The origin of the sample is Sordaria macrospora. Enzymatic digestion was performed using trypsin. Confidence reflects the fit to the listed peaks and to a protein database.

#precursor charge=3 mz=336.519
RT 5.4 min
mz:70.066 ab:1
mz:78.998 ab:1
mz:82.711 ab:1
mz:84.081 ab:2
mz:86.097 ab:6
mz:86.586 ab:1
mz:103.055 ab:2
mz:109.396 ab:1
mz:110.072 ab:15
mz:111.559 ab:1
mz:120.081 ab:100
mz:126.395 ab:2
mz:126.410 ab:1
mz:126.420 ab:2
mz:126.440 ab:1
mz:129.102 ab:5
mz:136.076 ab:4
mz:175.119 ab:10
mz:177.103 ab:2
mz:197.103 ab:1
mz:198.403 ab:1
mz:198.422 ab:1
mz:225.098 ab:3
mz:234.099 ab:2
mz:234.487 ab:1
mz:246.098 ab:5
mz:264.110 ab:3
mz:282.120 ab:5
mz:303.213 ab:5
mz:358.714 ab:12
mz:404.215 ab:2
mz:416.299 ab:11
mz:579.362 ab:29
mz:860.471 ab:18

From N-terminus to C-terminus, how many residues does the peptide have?
It has 8 residues.

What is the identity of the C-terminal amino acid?
That is arginine (R).

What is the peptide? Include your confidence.
FGSHYLKR (high, 99%)

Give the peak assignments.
{"84.08": "imm(K-17)", "86.10": "imm(L/I)", "110.07": "imm(H)", "120.08": "imm(F)", "136.08": "imm(Y)", "175.12": "y1", "177.10": "a2", "197.10": "internal SH-28", "225.10": "internal SH", "264.11": "internal GSH-18", "282.12": "internal GSH", "303.21": "y2", "358.71": "y5^2", "416.30": "y3", "579.36": "y4", "860.47": "y7"}